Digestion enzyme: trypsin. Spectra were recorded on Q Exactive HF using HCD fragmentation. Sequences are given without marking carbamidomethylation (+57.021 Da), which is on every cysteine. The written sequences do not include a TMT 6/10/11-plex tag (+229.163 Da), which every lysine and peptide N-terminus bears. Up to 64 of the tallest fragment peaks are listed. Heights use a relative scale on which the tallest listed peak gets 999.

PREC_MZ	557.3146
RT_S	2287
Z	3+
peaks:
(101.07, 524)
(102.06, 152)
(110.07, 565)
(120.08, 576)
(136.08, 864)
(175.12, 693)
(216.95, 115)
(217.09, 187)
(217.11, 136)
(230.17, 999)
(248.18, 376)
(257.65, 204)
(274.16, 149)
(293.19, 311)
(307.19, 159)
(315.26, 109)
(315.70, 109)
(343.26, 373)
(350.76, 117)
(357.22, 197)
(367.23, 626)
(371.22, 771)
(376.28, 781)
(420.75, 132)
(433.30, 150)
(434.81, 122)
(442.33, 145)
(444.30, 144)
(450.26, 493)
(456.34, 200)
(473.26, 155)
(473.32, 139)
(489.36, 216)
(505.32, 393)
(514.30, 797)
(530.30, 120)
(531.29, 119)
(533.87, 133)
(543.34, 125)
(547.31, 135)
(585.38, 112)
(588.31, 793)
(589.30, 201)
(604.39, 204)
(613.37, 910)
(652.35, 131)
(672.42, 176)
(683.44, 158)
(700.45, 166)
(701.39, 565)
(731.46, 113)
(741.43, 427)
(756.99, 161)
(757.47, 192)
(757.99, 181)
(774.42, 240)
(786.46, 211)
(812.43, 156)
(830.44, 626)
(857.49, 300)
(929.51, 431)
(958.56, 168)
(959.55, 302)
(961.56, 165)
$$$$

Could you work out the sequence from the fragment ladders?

Given a precursor m/z of 557.3146 and a charge of 3+, the neutral mass equals 1668.922 Da.

y ions, from the C-terminus, starting at water plus a proton (19.018):
y1 175.12: +156.10 = R
y? 531.29: +356.17 = a gap, not read here
y? 588.31: +57.02 = G
y? 701.39: +113.08 = L/I
y? 830.44: +129.05 = E
y? 929.51: +99.07 = V
Gap between the last y ion and the whole peptide (MH+): 740.42 = a gap, not read here

b ions, from the N-terminus, starting at a proton (1.007):
b1 367.23: +366.22 = H with the terminal +229.16
b2 514.30: +147.07 = F
b3 613.37: +99.07 = V
b4 741.43: +128.06 = Q

From these steps alone: HFVQVELG<gap 356.17>R. Leu and Ile weigh the same, so both are written L.

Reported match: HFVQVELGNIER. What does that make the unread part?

356.17 Da is NIE, whose residues add up to 356.170.
Its calculated mass is 1668.915 Da, and the precursor gives 1668.922.

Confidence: 99%
Interpreted peaks:
mz,ion
175.12,y1
531.29,y4
588.31,y5
701.39,y6
830.44,y7
929.51,y8
652.35,y11^2
367.23,b1
514.30,b2
257.65,b2^2
613.37,b3
307.19,b3^2
741.43,b4
371.22,b4^2
420.75,b5^2
812.43,y7-18
585.38,a3
101.07,Q immonium
102.06,E immonium
110.07,H immonium
120.08,F immonium
230.17,whole tag